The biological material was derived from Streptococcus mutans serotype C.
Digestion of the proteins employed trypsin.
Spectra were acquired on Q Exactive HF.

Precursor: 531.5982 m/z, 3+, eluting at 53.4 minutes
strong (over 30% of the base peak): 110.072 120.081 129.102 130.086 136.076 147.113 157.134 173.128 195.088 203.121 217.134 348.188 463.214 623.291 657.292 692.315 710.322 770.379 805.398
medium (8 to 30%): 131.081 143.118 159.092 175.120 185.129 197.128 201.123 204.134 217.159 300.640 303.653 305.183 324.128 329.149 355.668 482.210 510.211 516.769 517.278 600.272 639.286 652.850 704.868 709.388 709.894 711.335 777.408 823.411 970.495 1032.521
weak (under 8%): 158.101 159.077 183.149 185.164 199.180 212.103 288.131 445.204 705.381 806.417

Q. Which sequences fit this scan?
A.
* HGEWLSIIGHN[Deamidated]GSGK - 99%

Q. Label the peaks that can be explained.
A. 110.07 [imm. H], 129.10 [y1-H2O], 130.09 [y1-NH3], 147.11 [y1], 159.09 [imm. W], 173.13 [int. LS-CO], 195.09 [b2], 201.12 [int. LS], 204.13 [y2], 300.64 [y6^2], 324.13 [b3], 329.15 [y7^2], 348.19 [y4], 355.67 [b6^2], 445.20 [y5-H2O], 463.21 [y5], 510.21 [b4], 600.27 [y6], 623.29 [b5], 639.29 [y7-H2O], 657.29 [y7], 692.32 [b6-H2O], 710.32 [b6], 770.38 [y8], 805.40 [b7-H2O], 823.41 [b7], 970.50 [y10]